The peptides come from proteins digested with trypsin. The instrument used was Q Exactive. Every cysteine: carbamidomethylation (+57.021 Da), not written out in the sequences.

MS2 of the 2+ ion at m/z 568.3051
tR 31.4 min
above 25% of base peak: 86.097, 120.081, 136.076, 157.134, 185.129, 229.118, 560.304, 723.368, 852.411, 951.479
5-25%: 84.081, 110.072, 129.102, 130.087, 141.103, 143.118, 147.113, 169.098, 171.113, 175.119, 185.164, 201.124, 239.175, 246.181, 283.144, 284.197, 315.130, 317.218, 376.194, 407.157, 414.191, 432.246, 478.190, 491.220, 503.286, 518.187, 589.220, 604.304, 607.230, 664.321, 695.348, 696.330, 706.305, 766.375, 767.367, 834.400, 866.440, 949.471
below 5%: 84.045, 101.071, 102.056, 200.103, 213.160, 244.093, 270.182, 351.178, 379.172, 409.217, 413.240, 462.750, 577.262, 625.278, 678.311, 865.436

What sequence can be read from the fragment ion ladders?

From precursor m/z 568.3051 and charge 2+, the neutral mass comes to 1134.596 Da.

y series (read from the C-terminus; start 19.018, water plus a proton):
y1 147.113: +128.095 = K
y2 246.181: +99.068 = V
y3 317.218: +71.037 = A
y4 432.246: +115.028 = D
y5 503.286: +71.040 = A
y6 560.304: +57.018 = G
y7 723.368: +163.064 = Y
y8 852.411: +129.043 = E
y9 951.479: +99.068 = V
Step from the final y ion to the whole peptide (MH+): 184.12 = a gap consistent with A + L/I

Series: b; read from: N-terminus; start: a proton (1.007):
b2 185.129: +184.122 = a gap consistent with A + L/I
b3 284.197: +99.068 = V
b4 413.240: +129.043 = E

So far the sequence reads (184.122 Da)VEYGADAVK, with masses in place of the unread parts.

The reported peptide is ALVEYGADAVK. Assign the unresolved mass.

184.122: AL, 184.121 by calculation
The whole peptide comes to 1134.592 Da, against 1134.596 measured.

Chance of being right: 99%
Fragment matches: 84.045: E-H2O immonium, 84.081: K-NH3 immonium, 86.097: L/I immonium, 102.056: E immonium, 129.102: y1-H2O, 130.087: y1-NH3, 136.076: Y immonium, 143.118: internal-AV-CO, 147.113: y1, 157.134: a2, 171.113: internal-AV, 185.129: b2, 185.164: internal-LV-CO, 201.124: internal-VE-CO, 213.160: internal-LV, 229.118: internal-VE, 244.093: internal-GAD, 246.181: y2, 284.197: b3, 315.130: internal-GADA, 317.218: y3, 407.157: internal-YGAD, 413.240: b4, 432.246: y4, 503.286: y5, 560.304: y6, 723.368: y7, 834.400: y8-H2O, 852.411: y8, 951.479: y9
Probable co-eluting peptide: FYPSGHM[+15.9949]VYLDGGSR (3+), giving 175.119: y1, 376.194: y4, 491.220: y5, 604.304: y6, 767.367: y7, 866.440: y8